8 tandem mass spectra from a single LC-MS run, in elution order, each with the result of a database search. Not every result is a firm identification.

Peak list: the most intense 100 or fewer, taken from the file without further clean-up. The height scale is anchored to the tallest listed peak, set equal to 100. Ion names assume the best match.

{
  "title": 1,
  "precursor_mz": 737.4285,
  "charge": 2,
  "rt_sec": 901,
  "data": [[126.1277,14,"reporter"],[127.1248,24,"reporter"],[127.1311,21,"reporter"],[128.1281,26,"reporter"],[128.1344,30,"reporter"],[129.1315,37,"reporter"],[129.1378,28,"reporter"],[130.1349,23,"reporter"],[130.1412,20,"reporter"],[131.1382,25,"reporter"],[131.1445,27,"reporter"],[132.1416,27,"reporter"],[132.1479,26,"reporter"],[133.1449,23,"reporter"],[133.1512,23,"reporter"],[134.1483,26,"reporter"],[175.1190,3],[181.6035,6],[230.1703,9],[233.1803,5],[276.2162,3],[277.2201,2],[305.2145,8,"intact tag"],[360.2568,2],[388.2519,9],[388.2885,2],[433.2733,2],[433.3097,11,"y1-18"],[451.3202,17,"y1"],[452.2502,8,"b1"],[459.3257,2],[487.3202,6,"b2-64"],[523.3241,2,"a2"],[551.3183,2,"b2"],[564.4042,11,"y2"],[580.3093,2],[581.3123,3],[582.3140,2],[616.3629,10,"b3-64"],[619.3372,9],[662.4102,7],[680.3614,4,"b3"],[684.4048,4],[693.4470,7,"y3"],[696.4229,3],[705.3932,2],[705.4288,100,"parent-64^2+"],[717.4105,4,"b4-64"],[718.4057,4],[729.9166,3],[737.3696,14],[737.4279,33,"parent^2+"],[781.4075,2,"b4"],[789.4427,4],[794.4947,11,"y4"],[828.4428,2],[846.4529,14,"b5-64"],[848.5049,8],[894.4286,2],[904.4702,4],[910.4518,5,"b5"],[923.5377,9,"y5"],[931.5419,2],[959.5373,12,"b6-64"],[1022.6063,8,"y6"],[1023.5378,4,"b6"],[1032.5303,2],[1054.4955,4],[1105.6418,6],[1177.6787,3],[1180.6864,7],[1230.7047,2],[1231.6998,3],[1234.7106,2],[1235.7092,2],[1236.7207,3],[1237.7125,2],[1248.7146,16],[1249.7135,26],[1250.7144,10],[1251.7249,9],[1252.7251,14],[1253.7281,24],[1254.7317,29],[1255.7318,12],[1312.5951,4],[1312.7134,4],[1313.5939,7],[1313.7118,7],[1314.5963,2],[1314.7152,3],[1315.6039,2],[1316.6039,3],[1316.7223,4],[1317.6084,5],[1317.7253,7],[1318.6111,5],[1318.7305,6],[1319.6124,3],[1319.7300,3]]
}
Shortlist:
  (+304.21)-M(+15.99)VETELK(+304.21)	0.99
Calculated mass: 1472.8406 Da
Error: +1.3 ppm
Share of listed intensity explained: 66%
Source protein: 14-3-3 protein epsilon (Ywhae, P62259)
Residues: 88-94

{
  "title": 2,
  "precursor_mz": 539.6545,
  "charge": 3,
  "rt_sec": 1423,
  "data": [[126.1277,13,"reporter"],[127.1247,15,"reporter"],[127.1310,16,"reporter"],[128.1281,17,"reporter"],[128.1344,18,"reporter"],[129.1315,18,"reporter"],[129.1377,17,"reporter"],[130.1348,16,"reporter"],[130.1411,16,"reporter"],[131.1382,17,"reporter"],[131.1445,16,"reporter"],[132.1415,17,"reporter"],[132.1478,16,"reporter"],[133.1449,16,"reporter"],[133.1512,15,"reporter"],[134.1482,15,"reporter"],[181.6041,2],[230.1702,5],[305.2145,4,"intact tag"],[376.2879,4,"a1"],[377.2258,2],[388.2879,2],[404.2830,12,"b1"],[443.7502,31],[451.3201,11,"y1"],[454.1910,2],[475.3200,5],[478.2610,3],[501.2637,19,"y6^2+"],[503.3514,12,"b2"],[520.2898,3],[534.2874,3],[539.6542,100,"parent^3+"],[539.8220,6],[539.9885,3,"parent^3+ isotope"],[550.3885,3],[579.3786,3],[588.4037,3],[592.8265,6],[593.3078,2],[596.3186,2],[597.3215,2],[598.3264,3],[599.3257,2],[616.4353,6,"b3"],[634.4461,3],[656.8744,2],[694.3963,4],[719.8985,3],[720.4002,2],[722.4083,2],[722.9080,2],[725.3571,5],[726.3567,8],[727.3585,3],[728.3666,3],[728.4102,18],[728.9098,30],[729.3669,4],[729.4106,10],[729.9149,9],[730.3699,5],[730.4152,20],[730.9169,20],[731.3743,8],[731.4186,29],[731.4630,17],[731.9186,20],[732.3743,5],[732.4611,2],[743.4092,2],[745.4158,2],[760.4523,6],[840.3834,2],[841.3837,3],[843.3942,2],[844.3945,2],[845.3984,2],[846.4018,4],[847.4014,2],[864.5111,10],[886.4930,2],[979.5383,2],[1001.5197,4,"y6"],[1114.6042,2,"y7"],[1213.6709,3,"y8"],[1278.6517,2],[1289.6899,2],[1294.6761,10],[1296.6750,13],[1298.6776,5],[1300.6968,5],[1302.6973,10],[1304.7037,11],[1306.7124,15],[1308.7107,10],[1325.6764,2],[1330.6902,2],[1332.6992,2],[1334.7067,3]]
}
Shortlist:
  (+304.21)-VVLGDQDLK(+304.21), carrying a sodium ion in place of a proton (+21.982 Da) at an undetermined site	0.85
Source protein: Factor VII-activating protease (Habp2, Q8K0D2)
Residues: 371-379

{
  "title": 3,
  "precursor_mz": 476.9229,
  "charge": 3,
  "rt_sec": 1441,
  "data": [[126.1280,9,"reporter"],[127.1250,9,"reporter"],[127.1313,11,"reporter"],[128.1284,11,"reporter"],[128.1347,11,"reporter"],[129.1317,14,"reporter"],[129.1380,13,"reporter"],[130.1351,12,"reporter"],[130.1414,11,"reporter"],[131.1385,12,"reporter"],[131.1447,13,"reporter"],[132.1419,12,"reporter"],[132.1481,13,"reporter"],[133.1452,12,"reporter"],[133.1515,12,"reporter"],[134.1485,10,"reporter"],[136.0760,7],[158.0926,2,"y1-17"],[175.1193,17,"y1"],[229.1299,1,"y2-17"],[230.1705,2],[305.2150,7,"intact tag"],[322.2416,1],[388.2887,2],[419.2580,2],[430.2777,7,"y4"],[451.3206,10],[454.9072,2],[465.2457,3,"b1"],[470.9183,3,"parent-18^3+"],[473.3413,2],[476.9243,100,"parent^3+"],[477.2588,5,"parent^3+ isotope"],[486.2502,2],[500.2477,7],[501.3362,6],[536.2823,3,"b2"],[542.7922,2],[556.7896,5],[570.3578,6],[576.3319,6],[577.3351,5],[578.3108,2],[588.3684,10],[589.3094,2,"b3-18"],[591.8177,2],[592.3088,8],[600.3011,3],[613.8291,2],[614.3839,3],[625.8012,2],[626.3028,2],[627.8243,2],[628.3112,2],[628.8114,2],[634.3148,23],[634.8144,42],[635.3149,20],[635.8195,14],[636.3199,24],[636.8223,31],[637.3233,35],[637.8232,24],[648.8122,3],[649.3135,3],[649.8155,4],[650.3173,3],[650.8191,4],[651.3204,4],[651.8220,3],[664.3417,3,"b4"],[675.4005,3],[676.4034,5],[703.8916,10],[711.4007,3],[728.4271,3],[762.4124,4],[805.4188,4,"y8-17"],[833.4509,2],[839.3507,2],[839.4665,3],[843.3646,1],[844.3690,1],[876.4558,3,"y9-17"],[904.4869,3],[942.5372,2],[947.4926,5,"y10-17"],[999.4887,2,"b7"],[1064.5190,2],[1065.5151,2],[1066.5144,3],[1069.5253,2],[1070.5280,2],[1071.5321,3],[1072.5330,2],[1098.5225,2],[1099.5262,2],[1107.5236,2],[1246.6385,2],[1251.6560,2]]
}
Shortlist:
  (+304.21)-C(+57.02)AAGLAELAAR with a sodium ion in place of a proton (+21.982 Da) (unlocalised)	0.40

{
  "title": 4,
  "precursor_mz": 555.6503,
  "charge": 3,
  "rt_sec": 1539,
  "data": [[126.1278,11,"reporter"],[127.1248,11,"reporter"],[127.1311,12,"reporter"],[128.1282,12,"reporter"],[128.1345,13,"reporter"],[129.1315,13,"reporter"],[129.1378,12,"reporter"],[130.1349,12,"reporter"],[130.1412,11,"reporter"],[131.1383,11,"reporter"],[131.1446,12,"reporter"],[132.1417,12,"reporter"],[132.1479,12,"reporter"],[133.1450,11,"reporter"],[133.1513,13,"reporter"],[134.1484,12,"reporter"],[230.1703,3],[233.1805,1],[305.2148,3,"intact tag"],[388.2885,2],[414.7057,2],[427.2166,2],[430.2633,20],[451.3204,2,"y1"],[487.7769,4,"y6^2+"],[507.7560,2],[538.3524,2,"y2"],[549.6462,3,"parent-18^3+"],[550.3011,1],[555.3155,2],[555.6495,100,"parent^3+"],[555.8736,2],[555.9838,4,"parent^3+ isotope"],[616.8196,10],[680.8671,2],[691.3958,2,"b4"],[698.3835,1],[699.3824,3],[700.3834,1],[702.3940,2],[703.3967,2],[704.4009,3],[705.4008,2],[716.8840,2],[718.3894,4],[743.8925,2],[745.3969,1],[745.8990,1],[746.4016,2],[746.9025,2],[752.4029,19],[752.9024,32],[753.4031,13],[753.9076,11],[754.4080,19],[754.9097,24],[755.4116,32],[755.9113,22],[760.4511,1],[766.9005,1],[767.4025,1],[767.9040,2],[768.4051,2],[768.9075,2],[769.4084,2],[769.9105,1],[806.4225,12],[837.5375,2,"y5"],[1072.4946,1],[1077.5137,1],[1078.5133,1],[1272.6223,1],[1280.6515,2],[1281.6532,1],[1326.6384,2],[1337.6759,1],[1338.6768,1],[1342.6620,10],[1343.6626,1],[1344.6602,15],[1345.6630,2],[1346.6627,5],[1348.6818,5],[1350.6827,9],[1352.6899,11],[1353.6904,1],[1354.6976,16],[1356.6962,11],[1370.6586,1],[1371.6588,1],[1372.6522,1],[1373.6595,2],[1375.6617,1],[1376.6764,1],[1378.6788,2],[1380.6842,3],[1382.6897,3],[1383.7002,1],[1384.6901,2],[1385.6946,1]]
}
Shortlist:
  (+304.21)-GLSEDVSISK(+304.21) with a sodium ion in place of a proton (+21.982 Da); the site is not settled	0.40

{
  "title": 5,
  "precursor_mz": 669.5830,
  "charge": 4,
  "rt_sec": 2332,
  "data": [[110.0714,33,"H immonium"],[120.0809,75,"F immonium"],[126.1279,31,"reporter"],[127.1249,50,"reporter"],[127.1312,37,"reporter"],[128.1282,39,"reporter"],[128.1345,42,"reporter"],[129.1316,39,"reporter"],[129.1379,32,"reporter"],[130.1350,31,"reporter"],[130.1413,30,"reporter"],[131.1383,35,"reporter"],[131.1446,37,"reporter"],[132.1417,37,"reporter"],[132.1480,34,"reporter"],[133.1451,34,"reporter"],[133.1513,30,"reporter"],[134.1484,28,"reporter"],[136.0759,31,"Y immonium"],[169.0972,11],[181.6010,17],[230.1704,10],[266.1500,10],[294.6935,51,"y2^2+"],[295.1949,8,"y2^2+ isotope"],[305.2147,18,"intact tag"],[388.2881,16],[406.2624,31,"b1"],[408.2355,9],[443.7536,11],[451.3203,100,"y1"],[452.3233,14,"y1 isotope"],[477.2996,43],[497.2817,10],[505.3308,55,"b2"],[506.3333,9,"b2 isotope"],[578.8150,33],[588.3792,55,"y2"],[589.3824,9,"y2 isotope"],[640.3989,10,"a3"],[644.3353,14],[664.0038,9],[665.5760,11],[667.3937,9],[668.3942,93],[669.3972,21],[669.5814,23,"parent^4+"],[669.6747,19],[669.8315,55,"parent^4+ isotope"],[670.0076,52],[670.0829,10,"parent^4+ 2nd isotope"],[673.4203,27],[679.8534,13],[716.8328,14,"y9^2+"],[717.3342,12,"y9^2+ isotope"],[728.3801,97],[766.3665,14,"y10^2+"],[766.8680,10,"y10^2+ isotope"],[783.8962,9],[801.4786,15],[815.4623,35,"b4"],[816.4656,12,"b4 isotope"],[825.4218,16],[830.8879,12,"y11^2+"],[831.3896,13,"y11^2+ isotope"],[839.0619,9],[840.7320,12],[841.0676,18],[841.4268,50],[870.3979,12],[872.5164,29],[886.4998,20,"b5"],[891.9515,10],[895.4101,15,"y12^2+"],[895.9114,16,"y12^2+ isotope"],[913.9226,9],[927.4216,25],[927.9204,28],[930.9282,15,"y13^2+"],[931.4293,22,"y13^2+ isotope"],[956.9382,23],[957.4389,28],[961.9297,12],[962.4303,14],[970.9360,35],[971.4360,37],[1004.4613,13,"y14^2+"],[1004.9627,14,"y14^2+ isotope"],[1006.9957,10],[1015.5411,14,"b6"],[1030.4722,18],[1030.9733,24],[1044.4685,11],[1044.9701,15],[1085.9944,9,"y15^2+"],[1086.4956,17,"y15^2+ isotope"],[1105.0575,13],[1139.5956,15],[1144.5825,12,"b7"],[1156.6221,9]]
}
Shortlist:
  (+304.21)-TVYFAEEVQC(+57.02)EGNSFHK(+304.21) with a sodium ion in place of a proton (+21.982 Da); the site is not settled	0.90
Source protein: Cysteine and glycine-rich protein 1 (Csrp1, P97315)
Residues: 16-32

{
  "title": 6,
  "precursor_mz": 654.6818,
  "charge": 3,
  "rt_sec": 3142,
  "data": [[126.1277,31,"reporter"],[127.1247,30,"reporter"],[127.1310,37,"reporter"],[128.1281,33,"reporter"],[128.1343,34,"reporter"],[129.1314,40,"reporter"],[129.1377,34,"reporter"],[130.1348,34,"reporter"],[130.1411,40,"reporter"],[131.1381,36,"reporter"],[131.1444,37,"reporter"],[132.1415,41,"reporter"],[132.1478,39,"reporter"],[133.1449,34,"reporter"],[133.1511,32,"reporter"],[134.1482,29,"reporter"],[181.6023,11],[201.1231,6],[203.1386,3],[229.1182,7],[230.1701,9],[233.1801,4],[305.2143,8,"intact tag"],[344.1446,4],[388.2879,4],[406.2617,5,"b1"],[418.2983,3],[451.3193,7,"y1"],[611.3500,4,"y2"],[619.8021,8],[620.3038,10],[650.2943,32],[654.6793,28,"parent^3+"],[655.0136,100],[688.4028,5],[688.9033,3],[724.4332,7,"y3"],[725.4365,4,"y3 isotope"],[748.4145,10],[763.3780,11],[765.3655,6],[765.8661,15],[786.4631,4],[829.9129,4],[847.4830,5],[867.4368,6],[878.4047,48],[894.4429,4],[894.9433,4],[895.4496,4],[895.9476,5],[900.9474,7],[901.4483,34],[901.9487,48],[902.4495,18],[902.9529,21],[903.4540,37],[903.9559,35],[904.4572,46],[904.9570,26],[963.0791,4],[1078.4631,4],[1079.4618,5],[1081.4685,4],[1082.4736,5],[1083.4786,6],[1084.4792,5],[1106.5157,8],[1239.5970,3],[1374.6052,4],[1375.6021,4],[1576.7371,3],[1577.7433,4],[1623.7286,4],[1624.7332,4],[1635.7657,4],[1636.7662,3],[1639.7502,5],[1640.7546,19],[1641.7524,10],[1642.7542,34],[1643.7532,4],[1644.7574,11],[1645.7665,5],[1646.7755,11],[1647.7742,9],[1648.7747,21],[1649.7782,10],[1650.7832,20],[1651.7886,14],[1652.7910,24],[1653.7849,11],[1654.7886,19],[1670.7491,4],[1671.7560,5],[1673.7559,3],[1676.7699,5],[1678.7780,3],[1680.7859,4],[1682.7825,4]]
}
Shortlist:
  (+304.21)-TSFVNFTDIC(+57.02)K(+304.21) with a sodium ion in place of a proton (+21.982 Da) (unlocalised)	0.40

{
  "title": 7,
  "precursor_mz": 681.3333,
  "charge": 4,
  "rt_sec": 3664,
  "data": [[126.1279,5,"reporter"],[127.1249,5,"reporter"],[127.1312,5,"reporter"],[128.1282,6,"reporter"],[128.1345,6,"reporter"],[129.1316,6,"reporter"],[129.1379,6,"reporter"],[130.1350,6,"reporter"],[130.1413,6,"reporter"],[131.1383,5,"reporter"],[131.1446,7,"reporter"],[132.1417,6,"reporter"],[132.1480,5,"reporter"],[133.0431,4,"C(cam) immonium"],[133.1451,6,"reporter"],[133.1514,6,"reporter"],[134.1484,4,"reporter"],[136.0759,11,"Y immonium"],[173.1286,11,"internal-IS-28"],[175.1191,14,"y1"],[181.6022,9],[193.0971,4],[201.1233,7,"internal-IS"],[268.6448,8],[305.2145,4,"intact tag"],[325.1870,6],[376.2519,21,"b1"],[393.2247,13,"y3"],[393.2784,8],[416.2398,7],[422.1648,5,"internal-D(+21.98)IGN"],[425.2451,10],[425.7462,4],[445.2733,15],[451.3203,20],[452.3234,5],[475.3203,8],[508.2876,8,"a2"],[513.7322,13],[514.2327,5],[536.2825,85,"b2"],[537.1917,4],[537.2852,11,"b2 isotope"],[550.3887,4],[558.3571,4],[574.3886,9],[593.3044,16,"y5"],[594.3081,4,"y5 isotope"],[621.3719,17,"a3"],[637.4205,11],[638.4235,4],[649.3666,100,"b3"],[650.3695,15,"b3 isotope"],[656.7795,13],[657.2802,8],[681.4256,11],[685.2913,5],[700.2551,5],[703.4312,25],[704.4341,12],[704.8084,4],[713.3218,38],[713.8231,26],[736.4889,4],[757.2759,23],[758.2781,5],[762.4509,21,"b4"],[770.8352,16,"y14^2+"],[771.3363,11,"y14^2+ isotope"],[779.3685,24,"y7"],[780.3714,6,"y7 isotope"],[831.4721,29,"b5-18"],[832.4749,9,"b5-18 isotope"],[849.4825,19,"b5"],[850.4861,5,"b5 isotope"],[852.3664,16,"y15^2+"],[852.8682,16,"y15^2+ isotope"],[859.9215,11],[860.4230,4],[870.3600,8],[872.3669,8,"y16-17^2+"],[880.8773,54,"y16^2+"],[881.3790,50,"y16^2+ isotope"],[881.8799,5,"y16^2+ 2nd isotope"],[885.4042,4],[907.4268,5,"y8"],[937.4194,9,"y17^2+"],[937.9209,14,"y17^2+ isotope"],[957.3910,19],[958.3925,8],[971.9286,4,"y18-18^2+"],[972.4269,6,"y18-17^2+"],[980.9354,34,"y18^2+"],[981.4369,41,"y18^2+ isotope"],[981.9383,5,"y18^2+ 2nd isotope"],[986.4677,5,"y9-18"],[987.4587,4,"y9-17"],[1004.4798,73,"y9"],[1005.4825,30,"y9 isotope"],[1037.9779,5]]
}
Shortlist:
  (+304.21)-AC(+57.02)LISLGYDIGNDPQGEAEFAR with a sodium ion in place of a proton (+21.982 Da) (unlocalised)	0.90
Source protein: Alpha-actinin-1 (Actn1, Q7TPR4)
Residues: 773-794

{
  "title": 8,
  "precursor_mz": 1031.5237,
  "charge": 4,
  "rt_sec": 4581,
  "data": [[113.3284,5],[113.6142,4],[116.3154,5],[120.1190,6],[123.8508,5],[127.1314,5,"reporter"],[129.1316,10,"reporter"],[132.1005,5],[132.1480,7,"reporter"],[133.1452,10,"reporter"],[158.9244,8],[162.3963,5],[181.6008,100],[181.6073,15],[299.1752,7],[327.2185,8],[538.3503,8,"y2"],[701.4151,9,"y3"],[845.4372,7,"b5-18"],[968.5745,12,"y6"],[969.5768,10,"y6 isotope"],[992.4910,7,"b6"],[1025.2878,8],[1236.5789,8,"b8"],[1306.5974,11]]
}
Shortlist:
  (+304.21)-LDDQSEDEALELEGPLIMP(+15.99)GSGSIYSSPGLYSK(+304.21) picked at isotope +1	0.30
  (+304.21)-LDDQSEDEALELEGPLIM(+15.99)PGSGSIYSSPGLYSK(+304.21) picked at isotope +1	0.30
Same sequence; the site is what is uncertain.

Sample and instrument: Sample organism: Mus musculus. Sample details: multiplex: pooled TMTpro-16plex channels of mixed experimental conditions. Proteins were digested with trypsin. MS2 spectra: HCD, acquired on Orbitrap Eclipse.